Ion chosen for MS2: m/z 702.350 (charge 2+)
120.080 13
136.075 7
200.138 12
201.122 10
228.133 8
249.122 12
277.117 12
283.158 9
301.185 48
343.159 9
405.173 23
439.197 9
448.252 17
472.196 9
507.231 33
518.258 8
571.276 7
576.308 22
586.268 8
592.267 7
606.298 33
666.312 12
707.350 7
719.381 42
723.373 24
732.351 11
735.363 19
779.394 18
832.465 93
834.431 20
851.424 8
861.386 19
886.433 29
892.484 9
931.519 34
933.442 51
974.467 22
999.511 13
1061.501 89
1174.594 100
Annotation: {"y3": 301.19, "y4": 448.25, "y6": 576.31, "y7": 723.37, "y8": 886.43, "y9": 999.51, "b2": 277.12, "b3": 405.17, "b4": 518.26, "a2": 249.12, "int(YFGA)": 439.20, "imm F": 120.08, "imm Y": 136.08}
Peptide call: FEQIYFGAFPGK - confident, 99%
Formula: C70H94N14O17
Monoisotopic mass: 1402.6921 Da
Explained intensity: 25%
Backbone bonds with an ion: 7 of 11
Precursor neutral mass: 1402.685 Da

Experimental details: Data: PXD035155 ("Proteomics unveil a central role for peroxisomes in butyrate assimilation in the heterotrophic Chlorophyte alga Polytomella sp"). Source organism: Polytomella sp. SAG 198.80. The protease used was trypsin. Instrument = Q Exactive HF.